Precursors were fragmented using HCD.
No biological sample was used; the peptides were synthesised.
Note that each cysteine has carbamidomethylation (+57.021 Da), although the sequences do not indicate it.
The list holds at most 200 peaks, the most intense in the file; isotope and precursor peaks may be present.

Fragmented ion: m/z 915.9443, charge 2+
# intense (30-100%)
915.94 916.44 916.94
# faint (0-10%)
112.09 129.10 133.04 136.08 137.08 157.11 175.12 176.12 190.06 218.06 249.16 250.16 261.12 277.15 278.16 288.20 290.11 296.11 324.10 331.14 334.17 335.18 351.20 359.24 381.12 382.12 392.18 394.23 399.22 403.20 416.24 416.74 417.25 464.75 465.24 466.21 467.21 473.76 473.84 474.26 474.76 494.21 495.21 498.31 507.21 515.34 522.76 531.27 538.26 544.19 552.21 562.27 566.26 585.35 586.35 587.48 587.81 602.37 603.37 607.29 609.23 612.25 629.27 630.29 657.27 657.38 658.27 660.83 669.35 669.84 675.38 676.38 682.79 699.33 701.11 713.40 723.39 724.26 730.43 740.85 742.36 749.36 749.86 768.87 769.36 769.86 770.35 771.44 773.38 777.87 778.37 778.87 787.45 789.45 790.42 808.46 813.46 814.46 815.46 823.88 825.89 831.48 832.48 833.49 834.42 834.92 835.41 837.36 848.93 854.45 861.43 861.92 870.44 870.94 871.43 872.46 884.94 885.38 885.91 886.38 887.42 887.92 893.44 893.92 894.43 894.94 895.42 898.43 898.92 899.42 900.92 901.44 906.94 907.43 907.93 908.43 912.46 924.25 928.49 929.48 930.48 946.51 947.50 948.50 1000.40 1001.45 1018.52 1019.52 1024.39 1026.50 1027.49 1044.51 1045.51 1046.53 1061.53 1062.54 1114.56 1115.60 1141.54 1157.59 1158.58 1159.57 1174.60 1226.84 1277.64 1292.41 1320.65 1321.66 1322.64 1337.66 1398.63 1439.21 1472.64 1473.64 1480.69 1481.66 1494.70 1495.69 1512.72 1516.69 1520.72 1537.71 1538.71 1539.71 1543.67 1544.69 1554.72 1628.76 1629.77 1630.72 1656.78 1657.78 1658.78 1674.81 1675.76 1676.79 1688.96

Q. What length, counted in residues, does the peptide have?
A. 15 residues.

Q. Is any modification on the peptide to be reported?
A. Negative.

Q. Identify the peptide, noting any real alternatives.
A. YIGCYLDDTQSRALR (prob. 0.99)

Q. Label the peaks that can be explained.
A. precursor(2+) iso1 (916.44), precursor(2+) (915.94), precursor(2+) iso2 (916.94), y8(2+) (473.76), a2 (249.16), precursor-17(2+) (907.43), y7(2+) (416.24), y1 (175.12), y7 (831.48), precursor-17(2+) iso1 (907.93), y13(2+) (777.87), imm Y (136.08), y8 (946.51), y8(2+) iso1 (474.26), y9-17 (1044.51), b2 (277.15), precursor-18(2+) (906.94), y13(2+) iso1 (778.37), y10-17 (1157.59), y8-17 (929.48), y13-17 (1537.71), y7(2+) iso1 (416.74), b4 (494.21), y13-17 iso1 (1538.71), int(GCY) (381.12), y11-17 (1320.65), y7 iso1 (832.48), y3 (359.24), y7-17 (814.46), b7 (885.38), y8 iso1 (947.50), int(GC) (218.06), y14(2+) (834.42), y9-17 iso1 (1045.51), y10-17 iso1 (1158.58), b8 (1000.40), y14(2+) iso1 (834.92), a4 (466.21), y11(2+) (669.35), b14 (1656.78), b14 iso1 (1657.78), b3 (334.17), y5-17 (585.35), y12(2+) (749.36), y11-17 iso1 (1321.66), a14 (1628.76), b7 iso1 (886.38), precursor-17(2+) iso2 (908.43), y6-17 (713.40), b5 (657.27), y8-17 iso1 (930.48), a14 iso1 (1629.77), y11(2+) iso1 (669.84), y9 (1061.53), y10(2+) (587.81), y8-18 (928.49), a2 iso1 (250.16), y7-17 iso1 (815.46), y13(2+) iso2 (778.87), y9(2+) (531.27), y13-17(2+) (769.36), int(IGC) (331.14), b4 iso1 (495.21), y13-17(2+) iso2 (770.35), y7(2+) iso2 (417.25), y13-17(2+) iso1 (769.86), y8-17(2+) (465.24), int(CY-28) (296.11), y2 (288.20), y13-17 iso2 (1539.71), b12 (1472.64), imm R-17 (112.09), imm C(cam) (133.04), y12-17 (1480.69), int(YLDD) (507.21), y9-17(2+) (522.76), y9 iso1 (1062.54), y14-17(2+) (825.89), y4-17 (498.31), b14 iso2 (1658.78), y12(2+) iso1 (749.86), int(CY) (324.10), y13 (1554.72), y12-17(2+) (740.85), y6 (730.43), int(GC-28) (190.06), y5 (602.37), y8-18(2+) (464.75), y5-17 iso1 (586.35), y14(2+) iso2 (835.41), int(GCY) iso1 (382.12), y1-18 (157.11), b12 iso1 (1473.64), int(YLD) (392.18), b5 iso1 (658.27), y11 (1337.66), y8(2+) iso2 (474.76), b13 (1543.67), y8 iso2 (948.50), int(CYLD) (552.21), y11-17(2+) (660.83), imm Y iso1 (137.08), y1 iso1 (176.12), y4 (515.34), y13-18(2+) (768.87), a4 iso1 (467.21), b3 iso1 (335.18), y7 iso2 (833.49), y5 iso1 (603.37), b2 iso1 (278.16)